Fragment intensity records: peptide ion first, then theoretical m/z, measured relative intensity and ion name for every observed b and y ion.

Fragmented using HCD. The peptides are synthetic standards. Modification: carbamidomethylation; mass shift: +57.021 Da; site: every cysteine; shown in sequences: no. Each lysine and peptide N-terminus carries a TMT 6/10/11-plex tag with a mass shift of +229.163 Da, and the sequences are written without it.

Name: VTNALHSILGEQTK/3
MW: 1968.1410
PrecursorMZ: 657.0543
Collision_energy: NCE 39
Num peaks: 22
329.239 7 b1
376.276 28 y1
430.286 3 b2
433.258 79 b6^2
476.774 100 b7^2
533.316 7 b8^2
544.329 18 b3
589.858 4 b9^2
605.382 18 y3
615.366 53 b4
618.369 2 b10^2
621.356 2 y9^2
682.890 1 b11^2
728.450 73 b5
734.425 8 y4
791.446 44 y5
865.509 2 b6
904.530 23 y6
952.541 1 b7
1017.614 5 y7
1104.646 7 y8
1241.705 1 y9

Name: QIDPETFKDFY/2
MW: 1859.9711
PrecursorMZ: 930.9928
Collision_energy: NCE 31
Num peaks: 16
358.229 25 b1
471.313 12 b2
586.340 95 b3
709.408 7 b8^2
766.922 50 b9^2
801.434 9 y4
812.435 7 b5
840.456 12 b10^2
913.483 5 b6
948.503 10 y5
1049.551 9 y6
1060.551 3 b7
1178.593 1 y7
1275.646 100 y8
1390.673 14 y9
1503.757 12 y10

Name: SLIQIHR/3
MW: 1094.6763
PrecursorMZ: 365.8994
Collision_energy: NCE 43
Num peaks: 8
156.593 4 y2^2
175.119 41 y1
312.178 17 y2
317.202 100 b1
425.262 9 y3
430.286 50 b2
543.370 7 b3
553.320 4 y4

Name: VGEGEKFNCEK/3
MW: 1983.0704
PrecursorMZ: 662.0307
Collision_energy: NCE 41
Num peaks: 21
329.239 83 b1
376.276 100 y1
386.260 32 b2
505.318 46 y2
515.303 66 b3
529.816 29 b6^2
572.324 25 b4
603.350 14 b7^2
642.363 25 y6^2
660.372 24 b8^2
665.349 59 y3
701.367 56 b5
706.884 5 y7^2
735.395 37 y8^2
740.387 10 b9^2
779.392 73 y4
799.916 8 y9^2
804.908 22 b10^2
828.427 64 y10^2
926.460 53 y5
1058.625 7 b6

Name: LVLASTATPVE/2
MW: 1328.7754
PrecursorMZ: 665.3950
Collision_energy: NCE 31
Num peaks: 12
148.060 3 y1
247.129 10 y2
343.254 3 b1
344.182 100 y3
442.323 7 b2
445.229 10 y4
555.407 9 b3
626.444 13 b4
713.476 11 b5
814.524 10 b6
885.561 22 b7
986.608 57 b8

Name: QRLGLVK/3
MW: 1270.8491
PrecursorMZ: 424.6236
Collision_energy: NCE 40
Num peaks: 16
257.669 20 b2^2
314.211 2 b3^2
342.721 6 b4^2
358.229 24 b1
376.276 100 y1
399.263 8 b5^2
448.798 5 b6^2
475.344 61 y2
514.330 3 b2
588.428 10 y3
627.414 2 b3
645.450 28 y4
684.435 4 b4
758.534 11 y5
797.519 6 b5
896.588 4 b6